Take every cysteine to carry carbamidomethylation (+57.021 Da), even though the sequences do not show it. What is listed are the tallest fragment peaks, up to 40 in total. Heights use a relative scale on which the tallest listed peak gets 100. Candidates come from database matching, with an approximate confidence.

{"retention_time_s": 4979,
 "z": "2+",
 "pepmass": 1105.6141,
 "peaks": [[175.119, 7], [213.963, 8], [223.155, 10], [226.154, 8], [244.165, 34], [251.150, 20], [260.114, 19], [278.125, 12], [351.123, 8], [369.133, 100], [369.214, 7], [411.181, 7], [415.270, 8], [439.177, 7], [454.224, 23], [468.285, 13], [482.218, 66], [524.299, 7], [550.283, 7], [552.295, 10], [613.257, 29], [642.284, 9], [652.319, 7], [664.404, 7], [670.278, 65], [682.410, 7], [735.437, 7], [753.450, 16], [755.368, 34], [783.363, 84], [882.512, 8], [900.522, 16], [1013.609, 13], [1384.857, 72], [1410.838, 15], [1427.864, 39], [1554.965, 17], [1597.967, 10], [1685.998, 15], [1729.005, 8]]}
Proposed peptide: ACHLMGLPVTAVTLAFLK[Carbamyl]PK - 0.35
What each peak is:
223.155 int(HL-CO)
226.154 y2-H2O
244.165 y2
251.150 int(HL)
351.123 b3-H2O
369.133 b3
369.214 int(PVTA)
411.181 int(CHL)
415.270 y3
454.224 a4
468.285 int(PVTAV)
482.218 b4
613.257 b5
642.284 a6
670.278 b6
755.368 a7
783.363 b7
1410.838 y13-NH3
1427.864 y13
1597.967 y15
1729.005 y16

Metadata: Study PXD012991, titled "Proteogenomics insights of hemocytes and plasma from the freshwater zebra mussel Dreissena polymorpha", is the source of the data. Species: Dreissena polymorpha. Peptides were produced with trypsin as the protease. Which instrument? Q Exactive.